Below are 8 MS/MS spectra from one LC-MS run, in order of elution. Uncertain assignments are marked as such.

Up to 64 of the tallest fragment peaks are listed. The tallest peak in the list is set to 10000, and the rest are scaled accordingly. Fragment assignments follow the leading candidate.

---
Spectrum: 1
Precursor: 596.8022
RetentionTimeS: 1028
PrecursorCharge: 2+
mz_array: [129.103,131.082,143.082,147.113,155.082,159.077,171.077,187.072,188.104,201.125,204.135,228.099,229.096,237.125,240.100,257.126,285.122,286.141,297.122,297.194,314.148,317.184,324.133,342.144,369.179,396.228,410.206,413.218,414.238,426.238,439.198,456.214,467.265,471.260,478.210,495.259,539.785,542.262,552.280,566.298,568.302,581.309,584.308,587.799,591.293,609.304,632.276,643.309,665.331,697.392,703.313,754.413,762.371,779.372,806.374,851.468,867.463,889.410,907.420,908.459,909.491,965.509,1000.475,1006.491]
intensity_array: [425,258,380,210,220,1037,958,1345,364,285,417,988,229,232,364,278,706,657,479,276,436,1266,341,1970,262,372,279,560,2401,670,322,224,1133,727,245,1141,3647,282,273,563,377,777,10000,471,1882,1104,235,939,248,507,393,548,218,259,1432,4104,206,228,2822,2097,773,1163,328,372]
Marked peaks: 147.11 [y1+]; 204.14 [y2+]; 317.18 [y3+]; 414.24 [y4+]; 471.26 [y5+]; 584.31 [y6+]; 697.39 [y7+]; 754.41 [y8+]; 851.47 [y9+]; 426.24 [y9++]; 965.51 [y11+]; 539.79 [y12++]; 228.10 [b3+]; 285.12 [b4+]; 342.14 [b5+]; 439.20 [b6+]; 609.30 [b8+]; 779.37 [b10+]; 129.10 [y1-H2O+]; 396.23 [y4-H2O+]; 324.13 [b5-H2O+]; 478.21 [b7-H2O+]; 591.29 [b8-H2O+]; 257.13 [a4+]; 314.15 [a5+]; 581.31 [a8+]; 587.80 [parent-H2O++]; 143.08 [internal GP(+15.99)-CO]; 155.08 [internal GP]; 171.08 [internal GP(+15.99)]; 495.26 [internal P(+15.99)GGPGL]
Suggested sequence: GGP(+15.99)GGPGLP(+15.99)GPP(+15.99)GK 0.75 / another sequence or form 0.25

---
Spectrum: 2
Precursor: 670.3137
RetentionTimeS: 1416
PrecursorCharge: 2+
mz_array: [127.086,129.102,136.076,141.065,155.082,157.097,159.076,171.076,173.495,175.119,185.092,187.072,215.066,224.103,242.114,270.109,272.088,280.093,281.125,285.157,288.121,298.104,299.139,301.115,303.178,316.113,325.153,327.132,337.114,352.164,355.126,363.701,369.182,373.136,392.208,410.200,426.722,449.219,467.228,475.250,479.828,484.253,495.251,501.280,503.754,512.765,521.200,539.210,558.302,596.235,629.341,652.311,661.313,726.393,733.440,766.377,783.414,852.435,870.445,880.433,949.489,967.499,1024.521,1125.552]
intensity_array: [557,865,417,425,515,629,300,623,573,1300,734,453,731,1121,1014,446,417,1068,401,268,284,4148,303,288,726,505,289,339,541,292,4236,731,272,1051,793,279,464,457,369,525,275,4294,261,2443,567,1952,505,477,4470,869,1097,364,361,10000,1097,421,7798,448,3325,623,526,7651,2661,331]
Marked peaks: 175.12 [y1+]; 303.18 [y3+]; 501.28 [y5+]; 558.30 [y6+]; 629.34 [y7+]; 726.39 [y8+]; 363.70 [y8++]; 783.41 [y9+]; 392.21 [y9++]; 870.45 [y10+]; 967.50 [y11+]; 484.25 [y11++]; 1024.52 [y12+]; 512.77 [y12++]; 215.07 [b2+]; 316.11 [b3+]; 373.14 [b4+]; 852.44 [y10-H2O+]; 426.72 [y10-H2O++]; 949.49 [y11-H2O+]; 475.25 [y11-H2O++]; 503.75 [y12-H2O++]; 298.10 [b3-H2O+]; 355.13 [b4-H2O+]; 539.21 [b6-H2O+]; 596.24 [b7-H2O+]; 187.07 [a2+]; 288.12 [a3+]; 661.31 [parent-H2O++]; 127.09 [internal GP-CO]; 141.07 [internal TG-H2O]; 155.08 [internal GP]; 157.10 [internal PS-CO]; 159.08 [internal TG]; 185.09 [internal PS]; 224.10 [internal GPS-H2O]; 242.11 [internal GPS]; 467.23 [internal PSGPAG]
Suggested sequence: (+27.99)-GETGPSGPAGPTGAR 0.80 / another sequence or form 0.20

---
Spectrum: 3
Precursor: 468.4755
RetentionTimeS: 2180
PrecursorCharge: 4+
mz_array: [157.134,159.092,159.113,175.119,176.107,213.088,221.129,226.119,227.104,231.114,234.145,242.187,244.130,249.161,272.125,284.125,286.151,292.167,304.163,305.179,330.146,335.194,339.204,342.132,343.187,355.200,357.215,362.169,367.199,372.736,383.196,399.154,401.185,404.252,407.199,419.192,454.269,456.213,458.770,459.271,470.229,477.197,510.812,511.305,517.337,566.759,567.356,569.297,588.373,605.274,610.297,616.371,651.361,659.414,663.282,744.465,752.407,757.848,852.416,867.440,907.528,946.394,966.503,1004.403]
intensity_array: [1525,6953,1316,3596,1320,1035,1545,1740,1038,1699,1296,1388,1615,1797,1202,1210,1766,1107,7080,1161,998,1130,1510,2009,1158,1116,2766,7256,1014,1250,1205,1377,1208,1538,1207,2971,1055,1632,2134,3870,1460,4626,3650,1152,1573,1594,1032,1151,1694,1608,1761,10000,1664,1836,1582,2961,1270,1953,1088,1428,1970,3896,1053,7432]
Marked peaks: 175.12 [y1+]; 304.16 [y2+]; 419.19 [y3+]; 605.27 [y4+]; 946.39 [y7+]; 566.76 [y8++]; 757.85 [y12++]; 242.19 [b2+]; 357.22 [b3+]; 454.27 [b4+]; 569.30 [b5+]; 286.15 [y2-H2O+]; 401.19 [y3-H2O+]; 339.20 [b3-H2O+]; 284.13 [internal PDA]; 342.13 [internal PED]; 383.20 [internal PDAV]; 399.15 [internal DPDA]; 456.21 [internal KDPD]; 159.09 [Imm-W]
Suggested sequence: IKDPDAVK(+58.01)PEDWDER 0.65 / another sequence or form 0.35

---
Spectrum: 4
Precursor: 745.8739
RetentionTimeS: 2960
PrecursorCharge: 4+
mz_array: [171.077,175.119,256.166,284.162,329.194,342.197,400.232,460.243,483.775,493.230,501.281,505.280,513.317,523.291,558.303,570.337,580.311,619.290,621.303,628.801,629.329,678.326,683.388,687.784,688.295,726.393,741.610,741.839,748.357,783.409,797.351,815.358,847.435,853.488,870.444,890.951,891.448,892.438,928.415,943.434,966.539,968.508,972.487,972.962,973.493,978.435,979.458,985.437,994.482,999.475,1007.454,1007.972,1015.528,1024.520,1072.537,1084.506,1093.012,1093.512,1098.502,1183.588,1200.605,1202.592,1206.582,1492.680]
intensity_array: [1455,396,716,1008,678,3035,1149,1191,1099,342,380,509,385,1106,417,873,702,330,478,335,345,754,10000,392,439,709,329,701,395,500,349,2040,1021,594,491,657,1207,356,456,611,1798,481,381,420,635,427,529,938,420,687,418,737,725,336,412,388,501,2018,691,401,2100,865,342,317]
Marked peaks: 175.12 [y1+]; 329.19 [y3+]; 400.23 [y4+]; 513.32 [y5+]; 570.34 [y6+]; 683.39 [y7+]; 342.20 [y7++]; 853.49 [y9+]; 966.54 [y10+]; 483.78 [y10++]; 890.95 [y19++]; 523.29 [b6+]; 580.31 [b7+]; 847.44 [b10+]; 1015.53 [b12+]; 1072.54 [b13+]; 1200.61 [b14+]; 1007.97 [b23++]; 1093.01 [b25++]; 505.28 [b6-H2O+]; 1183.59 [b14-NH3+]; 999.48 [b23-NH3++]; 1084.51 [b25-NH3++]; 741.61 [parent-NH3++++]; 171.08 [internal P(+15.99)G]; 284.16 [internal P(+15.99)GL]; 891.45 [y19++ isotope]
Suggested sequence: GPTGPIGPP(+15.99)GPAGQP(+15.99)GDKGESGAP(+15.99)GLP(+15.99)GIAGPR 0.35 / another sequence or form 0.65

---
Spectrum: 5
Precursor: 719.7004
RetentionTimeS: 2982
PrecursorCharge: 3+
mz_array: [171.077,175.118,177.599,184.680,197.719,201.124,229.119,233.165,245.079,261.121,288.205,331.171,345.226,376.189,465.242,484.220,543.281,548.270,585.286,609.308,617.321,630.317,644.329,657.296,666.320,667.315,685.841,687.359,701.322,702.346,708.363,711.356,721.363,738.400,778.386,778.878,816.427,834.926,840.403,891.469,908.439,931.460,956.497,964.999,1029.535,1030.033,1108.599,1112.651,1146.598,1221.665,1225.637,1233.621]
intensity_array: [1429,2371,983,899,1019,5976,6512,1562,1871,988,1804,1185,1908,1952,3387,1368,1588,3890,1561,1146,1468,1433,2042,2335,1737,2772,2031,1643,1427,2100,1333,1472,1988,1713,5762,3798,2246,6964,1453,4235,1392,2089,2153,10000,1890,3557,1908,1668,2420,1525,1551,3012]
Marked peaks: 175.12 [y1+]; 345.23 [y3+]; 816.43 [y7+]; 931.46 [y8+]; 1146.60 [y10+]; 1233.62 [y11+]; 617.32 [y11++]; 685.84 [y12++]; 721.36 [y13++]; 778.39 [y14++]; 834.93 [y15++]; 891.47 [y16++]; 965.00 [y17++]; 1029.54 [y18++]; 229.12 [b2+]; 376.19 [b3+]; 956.50 [y17-NH3++]; 201.12 [a2+]; 245.08 [internal DE]; 1030.03 [y18++ isotope]
Suggested sequence: VEFLLNAHSSKDEVQN(+0.98)AVR 0.90 / VEFLLNAHSSKDEVQ(+0.98)NAVR 0.10
The site of the modification is ambiguous.
Formula: C93H149N27O32
Precursor error: -3.2 ppm
Bond coverage: 13 of 18
Order taken from the database: S10-K11, E13-N16, A17-V18

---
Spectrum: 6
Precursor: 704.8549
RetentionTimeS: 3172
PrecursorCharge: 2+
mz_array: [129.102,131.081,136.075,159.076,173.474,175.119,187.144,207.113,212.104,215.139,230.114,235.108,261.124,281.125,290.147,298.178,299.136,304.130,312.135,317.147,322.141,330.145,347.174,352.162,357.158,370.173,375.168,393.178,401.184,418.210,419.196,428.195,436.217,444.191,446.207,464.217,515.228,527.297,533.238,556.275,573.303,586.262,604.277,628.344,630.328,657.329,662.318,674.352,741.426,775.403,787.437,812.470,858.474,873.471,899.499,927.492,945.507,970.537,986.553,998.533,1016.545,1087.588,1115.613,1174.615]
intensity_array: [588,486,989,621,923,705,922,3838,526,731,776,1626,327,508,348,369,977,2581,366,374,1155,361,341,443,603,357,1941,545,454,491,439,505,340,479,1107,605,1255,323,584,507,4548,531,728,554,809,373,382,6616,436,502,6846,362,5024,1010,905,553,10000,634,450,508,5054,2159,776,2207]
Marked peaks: 175.12 [y1+]; 290.15 [y2+]; 573.30 [y5+]; 674.35 [y6+]; 787.44 [y7+]; 858.47 [y8+]; 945.51 [y9+]; 1016.55 [y10+]; 1087.59 [y11+]; 1174.62 [y12+]; 235.11 [b2+]; 322.14 [b3+]; 393.18 [b4+]; 464.22 [b5+]; 556.28 [y5-NH3+]; 657.33 [y6-NH3+]; 927.49 [y9-H2O+]; 998.53 [y10-H2O+]; 304.13 [b3-H2O+]; 375.17 [b4-H2O+]; 446.21 [b5-H2O+]; 533.24 [b6-H2O+]; 604.28 [b7-H2O+]; 207.11 [a2+]; 131.08 [internal SA-CO]; 159.08 [internal SA]; 187.14 [internal IT-CO]; 212.10 [internal SAA-H2O]; 215.14 [internal IT]; 230.11 [internal SAA]; 317.15 [internal SAAS]
Suggested sequence: SFSAASAITPSVS(+27.99)R 0.80 / SFSAASAITPS(+27.99)VSR 0.10
The site of the modification is ambiguous.

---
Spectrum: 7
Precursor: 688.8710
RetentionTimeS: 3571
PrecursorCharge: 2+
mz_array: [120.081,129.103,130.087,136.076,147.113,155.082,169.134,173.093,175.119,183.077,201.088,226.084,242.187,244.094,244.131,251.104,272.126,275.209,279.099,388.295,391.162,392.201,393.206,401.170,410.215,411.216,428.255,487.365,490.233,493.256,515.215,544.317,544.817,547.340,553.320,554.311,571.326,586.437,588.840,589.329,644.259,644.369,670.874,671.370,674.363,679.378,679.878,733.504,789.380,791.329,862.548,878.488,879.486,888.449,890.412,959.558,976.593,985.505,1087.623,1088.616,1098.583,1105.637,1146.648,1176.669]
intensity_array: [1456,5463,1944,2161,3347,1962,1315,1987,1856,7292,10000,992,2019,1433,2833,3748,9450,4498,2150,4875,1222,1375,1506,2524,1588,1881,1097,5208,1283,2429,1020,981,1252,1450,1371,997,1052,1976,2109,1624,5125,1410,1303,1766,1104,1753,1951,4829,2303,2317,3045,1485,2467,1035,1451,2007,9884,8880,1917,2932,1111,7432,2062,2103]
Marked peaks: 147.11 [y1+]; 275.21 [y2+]; 388.30 [y3+]; 487.37 [y4+]; 586.44 [y5+]; 733.50 [y6+]; 862.55 [y7+]; 976.59 [y8+]; 1105.64 [y9+]; 553.32 [y9++]; 1176.67 [y10+]; 588.84 [y10++]; 201.09 [b2+]; 272.13 [b3+]; 401.17 [b4+]; 515.22 [b5+]; 644.26 [b6+]; 791.33 [b7+]; 129.10 [y1-H2O+]; 130.09 [y1-NH3+]; 959.56 [y8-NH3+]; 1087.62 [y9-H2O+]; 1088.62 [y9-NH3+]; 544.32 [y9-H2O++]; 183.08 [b2-H2O+]; 173.09 [a2+]; 244.13 [a3+]; 679.88 [parent-H2O++]; 226.08 [internal EN-H2O]; 242.19 [internal LK]; 244.09 [internal EN]; 391.16 [internal NEF]; 490.23 [internal NEFV]; 120.08 [Imm-F]; 544.82 [y9-H2O++ isotope]
Suggested sequence: (+27.99)-TAAENEFVVLKK 0.90
Formula: C62H101N15O20
Precursor error: -5.3 ppm
Bond coverage: 10 of 11
Order taken from the database: T1-A2

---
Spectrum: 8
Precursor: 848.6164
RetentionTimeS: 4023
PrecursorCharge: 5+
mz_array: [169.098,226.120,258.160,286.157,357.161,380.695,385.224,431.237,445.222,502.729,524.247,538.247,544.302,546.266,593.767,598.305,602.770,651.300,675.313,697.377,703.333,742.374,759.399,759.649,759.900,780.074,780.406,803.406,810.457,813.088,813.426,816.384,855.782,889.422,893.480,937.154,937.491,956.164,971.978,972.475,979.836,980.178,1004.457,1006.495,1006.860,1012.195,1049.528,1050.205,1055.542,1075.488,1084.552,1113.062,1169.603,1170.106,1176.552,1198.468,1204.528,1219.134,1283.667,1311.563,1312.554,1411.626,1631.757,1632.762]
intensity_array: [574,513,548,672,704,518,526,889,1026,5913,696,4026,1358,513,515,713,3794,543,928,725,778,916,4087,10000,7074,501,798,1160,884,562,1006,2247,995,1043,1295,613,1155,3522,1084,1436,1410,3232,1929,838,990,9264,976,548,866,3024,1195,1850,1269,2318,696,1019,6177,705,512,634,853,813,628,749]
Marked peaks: 431.24 [y4+]; 546.27 [y5+]; 675.31 [y6+]; 803.41 [y7+]; 703.33 [y13++]; 1631.76 [y15+]; 816.38 [y15++]; 971.98 [y18++]; 1084.55 [y20++]; 1113.06 [y21++]; 742.37 [y21+++]; 1169.60 [y22++]; 780.07 [y22+++]; 1219.13 [y23++]; 813.09 [y23+++]; 1283.67 [y24++]; 937.49 [y26+++]; 980.18 [y28+++]; 1055.54 [y30+++]; 544.30 [b5+]; 380.70 [b7++]; 889.42 [b8+]; 445.22 [b8++]; 1004.46 [b9+]; 502.73 [b9++]; 1075.49 [b10+]; 538.25 [b10++]; 1204.53 [b11+]; 602.77 [b11++]; 651.30 [b12++]; 593.77 [b11-H2O++]; 1411.63 [b14-H2O+]; 169.10 [internal PA]; 226.12 [internal PAG]; 357.16 [internal PAGM]; 780.41 [y22+++ isotope]; 813.43 [y23+++ isotope]; 972.48 [y18++ isotope]; 1170.11 [y22++ isotope]; 1632.76 [y15+ isotope]
Suggested sequence: AHVHVSEEDAEPAGMLQ(+0.98)VLGPKPTLPEGTEDTVKEDAANR 0.70 / AHVHVSEEDAEPAGMLQVLGPKPTLPEGTEDTVKEDAANR via the M+1 peak 0.20
The extra dalton could be deamidation or an isotope peak.

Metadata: Derived from Sus scrofa. Sample conditions: material: vocal fold; treatment: decellularized. The sample was digested using trypsin. Spectra from Orbitrap Fusion.